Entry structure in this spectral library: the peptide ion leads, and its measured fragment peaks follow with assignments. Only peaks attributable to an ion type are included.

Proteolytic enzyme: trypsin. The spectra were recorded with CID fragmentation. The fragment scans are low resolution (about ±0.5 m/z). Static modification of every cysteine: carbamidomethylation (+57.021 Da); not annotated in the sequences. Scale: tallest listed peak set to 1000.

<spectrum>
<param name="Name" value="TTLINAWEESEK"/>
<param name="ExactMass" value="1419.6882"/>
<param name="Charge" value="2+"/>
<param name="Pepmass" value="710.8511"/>
<mzs>701.65 992.39 807.34 1105.52 993.41 878.43 1218.56 621.31 597.27 298.07 609.85 363.07 429.26 596.30 1106.54 614.28 911.39 1219.52 492.18 879.40 808.24 1058.38</mzs>
<intensities>1000 561 288 262 186 172 171 158 155 121 113 108 104 101 89 88 76 71 66 60 59 56</intensities>
<ion>"parent-H2O(2+)" "y8" "y6" "y9" "y8 iso1" "y7" "y10" "y5" "b6-NH3" "b3-H2O" "y10(2+)" "y3" "b4" "b6-H2O" "y9 iso1" "b6" "b8-H2O" "y10 iso1" "y4" "y7 iso1" "y6 iso1" "b9"</ion>
</spectrum>
Chance of being right: 0.99